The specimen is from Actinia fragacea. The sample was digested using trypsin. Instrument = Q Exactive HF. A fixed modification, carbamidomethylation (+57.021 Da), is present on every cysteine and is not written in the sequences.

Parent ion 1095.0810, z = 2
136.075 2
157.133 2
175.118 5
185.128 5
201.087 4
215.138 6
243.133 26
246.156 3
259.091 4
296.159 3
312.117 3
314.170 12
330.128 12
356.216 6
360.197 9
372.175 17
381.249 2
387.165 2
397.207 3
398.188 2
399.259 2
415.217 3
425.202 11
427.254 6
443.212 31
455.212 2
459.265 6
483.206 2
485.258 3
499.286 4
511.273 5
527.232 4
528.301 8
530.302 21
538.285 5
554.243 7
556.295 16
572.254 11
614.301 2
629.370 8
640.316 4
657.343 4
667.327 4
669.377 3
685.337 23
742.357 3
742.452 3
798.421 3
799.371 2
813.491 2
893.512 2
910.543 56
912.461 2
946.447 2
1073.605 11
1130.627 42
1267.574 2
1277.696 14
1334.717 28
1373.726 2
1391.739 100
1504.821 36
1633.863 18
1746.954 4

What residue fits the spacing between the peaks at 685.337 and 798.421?
The residue matching the gap of 113.084 is leucine or isoleucine (L/I), residue mass 113.084.

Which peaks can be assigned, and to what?
175.118 is y1 | 246.156 is y2 | 360.197 is y3 | 459.265 is y4 | 530.302 is y5 | 629.370 is y6 | 742.452 is y7 | 813.491 is y8 | 910.543 is y9 | 1073.605 is y10 | 1130.627 is y11 | 1277.696 is y12 | 1334.717 is y13 | 1391.739 is y14 | 1504.821 is y15 | 1633.863 is y16 | 1746.954 is y17 | 243.133 is b2 | 372.175 is b3 | 443.212 is b4 | 556.295 is b5 | 685.337 is b6 | 798.421 is b7 | 912.461 is b9 | 893.512 is y9-NH3 | 425.202 is b4-H2O | 538.285 is b5-H2O | 667.327 is b6-H2O | 215.138 is a2 | 415.217 is a4 | 528.301 is a5 | 657.343 is a6 | 157.133 is internal AL-CO | 185.128 is internal AL | 201.087 is internal EA | 259.091 is internal EE | 296.159 is internal EAL-H2O | 312.117 is internal EEA-H2O | 314.170 is internal EAL | 330.128 is internal EEA | 356.216 is internal LEI | 381.249 is internal PALV | 427.254 is internal ALEI | 136.075 is imm Y

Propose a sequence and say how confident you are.
- LEEALEIGGFGYPALVAVNAR 0.99

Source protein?
protein disulfide-isomerase (LOC116298807, A0A6P8I3T1, Actinia tenebrosa), residues 342 to 362.

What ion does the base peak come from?
m/z 1391.739 is y14: the last 14 residues (GGFGYPALVAVNAR), charge 1+.